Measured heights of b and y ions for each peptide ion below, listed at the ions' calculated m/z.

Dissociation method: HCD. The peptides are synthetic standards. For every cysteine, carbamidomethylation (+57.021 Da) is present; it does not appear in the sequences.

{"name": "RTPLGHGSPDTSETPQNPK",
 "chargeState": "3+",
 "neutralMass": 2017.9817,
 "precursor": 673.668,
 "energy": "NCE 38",
 "mz": [147.113, 244.166, 258.156, 292.164, 331.690, 342.687, 358.208, 360.201, 403.717, 468.293, 486.267, 501.249, 509.757, 525.314, 560.281, 583.320, 603.797, 607.288, 650.804, 662.373, 668.318, 684.367, 718.842, 719.395, 806.427, 813.410, 900.442, 1001.490, 1018.506, 1116.517, 1213.570, 1335.629, 1357.623, 1436.676],
 "RelativeIntensity": [1466, 6763, 1305, 278, 7085, 203, 2905, 8022, 4575, 1785, 246, 271, 2480, 10000, 922, 8408, 201, 472, 224, 2698, 1454, 2805, 652, 1392, 4065, 1305, 1730, 2241, 1079, 1289, 1826, 215, 191, 250],
 "label": ["y1", "y2", "b2", "y5^2+", "b6^2+", "y6^2+", "y3", "b7^2+", "b8^2+", "b4", "y4", "y9^2+", "b10^2+", "b5", "b11^2+", "y5", "b12^2+", "y11^2+", "y12^2+", "b6", "b13^2+", "y6", "b14^2+", "b7", "b8", "y7", "y8", "y9", "b10", "y10", "y11", "b13", "y13", "b14"]}

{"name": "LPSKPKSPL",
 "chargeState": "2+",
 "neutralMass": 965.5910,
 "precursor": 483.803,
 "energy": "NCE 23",
 "mz": [132.102, 211.144, 229.155, 298.176, 316.187, 369.729, 378.734, 418.255, 426.271, 427.261, 444.282, 523.324, 541.334, 651.419, 669.429, 738.451, 756.461, 835.504, 853.514],
 "RelativeIntensity": [154, 807, 1830, 319, 605, 246, 519, 1054, 735, 10000, 31, 74, 1389, 726, 277, 1147, 1893, 71, 1152],
 "label": ["y1", "b2", "y2", "b3", "y3", "b7^2+", "y7^2+", "b8^2+", "b4", "y8^2+", "y4", "b5", "y5", "b6", "y6", "b7", "y7", "b8", "y8"]}

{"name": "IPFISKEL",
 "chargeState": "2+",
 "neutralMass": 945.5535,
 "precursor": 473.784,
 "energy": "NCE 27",
 "mz": [132.102, 211.144, 261.145, 358.213, 368.716, 389.239, 408.237, 417.242, 471.297, 476.271, 558.329, 589.356, 686.424, 736.424, 815.466, 833.477],
 "RelativeIntensity": [177, 602, 55, 417, 164, 146, 402, 10000, 105, 844, 21, 982, 118, 1697, 142, 1464],
 "label": ["y1", "b2", "y2", "b3", "y6^2+", "y3", "b7^2+", "y7^2+", "b4", "y4", "b5", "y5", "b6", "y6", "b7", "y7"]}

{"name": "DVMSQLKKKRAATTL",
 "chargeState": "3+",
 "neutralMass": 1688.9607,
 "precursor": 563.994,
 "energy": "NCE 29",
 "mz": [132.102, 215.103, 233.150, 346.143, 433.175, 508.832, 565.374, 629.404, 672.920, 729.417, 738.440, 779.940, 888.562, 1016.657],
 "RelativeIntensity": [1700, 1646, 352, 170, 110, 132, 203, 318, 3828, 1121, 10000, 1292, 191, 166],
 "label": ["y1", "b2", "y2", "b3", "b4", "y9^2+", "y10^2+", "y11^2+", "y12^2+", "b13^2+", "y13^2+", "b14^2+", "y8", "y9"]}

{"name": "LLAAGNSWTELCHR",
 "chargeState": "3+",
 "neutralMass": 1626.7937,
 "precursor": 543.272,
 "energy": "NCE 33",
 "mz": [175.119, 227.175, 312.178, 472.209, 501.235, 544.751, 585.293, 630.283, 665.802, 701.320, 714.335, 757.862, 815.383, 1001.462, 1088.494],
 "RelativeIntensity": [8457, 6948, 1617, 4922, 4087, 3306, 4497, 3987, 2251, 9160, 5791, 1908, 10000, 5576, 2659],
 "label": ["y1", "b2", "y2", "y3", "y7^2+", "y8^2+", "y4", "y10^2+", "y11^2+", "y12^2+", "y5", "y13^2+", "y6", "y7", "y8"]}

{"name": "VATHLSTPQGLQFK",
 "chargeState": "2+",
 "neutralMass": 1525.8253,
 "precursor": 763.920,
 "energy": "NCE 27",
 "mz": [147.113, 171.113, 294.181, 409.219, 422.240, 496.762, 522.303, 535.324, 553.304, 592.345, 609.336, 617.333, 628.343, 678.867, 710.383, 714.386, 817.457, 918.504, 935.495, 992.516, 1005.536, 1105.600, 1118.620, 1233.659, 1255.679, 1380.727],
 "RelativeIntensity": [947, 607, 2195, 3425, 1229, 286, 5547, 261, 584, 1421, 1453, 402, 5103, 4814, 2089, 1063, 6519, 2292, 852, 754, 10000, 1372, 4749, 1183, 740, 295],
 "label": ["y1", "b2", "y2", "b4", "y3", "b10^2+", "b5", "y4", "b11^2+", "y5", "b6", "b12^2+", "y11^2+", "y12^2+", "b7", "y13^2+", "y7", "y8", "b9", "b10", "y9", "b11", "y10", "b12", "y11", "b13"]}

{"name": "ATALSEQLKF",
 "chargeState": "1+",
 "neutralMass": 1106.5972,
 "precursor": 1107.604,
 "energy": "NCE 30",
 "mz": [173.092, 244.129, 294.181, 357.213, 407.265, 444.245, 535.324, 573.288, 664.366, 701.346, 751.398, 814.430, 864.483, 935.520, 942.525],
 "RelativeIntensity": [977, 3833, 4988, 7539, 2225, 3281, 4402, 4036, 2727, 10000, 5327, 4438, 1741, 1940, 1610],
 "label": ["b2", "b3", "y2", "b4", "y3", "b5", "y4", "b6", "y5", "b7", "y6", "b8", "y7", "y8", "b9"]}

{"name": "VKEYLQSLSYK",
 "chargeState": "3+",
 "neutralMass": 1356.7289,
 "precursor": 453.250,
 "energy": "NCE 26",
 "mz": [147.113, 228.171, 255.650, 260.642, 299.166, 310.176, 317.184, 357.213, 363.195, 381.213, 397.208, 419.737, 424.729, 510.292, 520.277, 597.324, 629.838, 633.361, 725.383, 761.419, 848.451, 1130.573],
 "RelativeIntensity": [1213, 593, 283, 139, 414, 1328, 873, 397, 591, 939, 4646, 247, 360, 2445, 2598, 10000, 2766, 1986, 2482, 307, 469, 140],
 "label": ["y1", "b2", "y4^2+", "b4^2+", "y5^2+", "y2", "b5^2+", "b3", "y6^2+", "b6^2+", "y3", "y7^2+", "b7^2+", "y4", "b4", "y5", "y10^2+", "b5", "y6", "b6", "b7", "y9"]}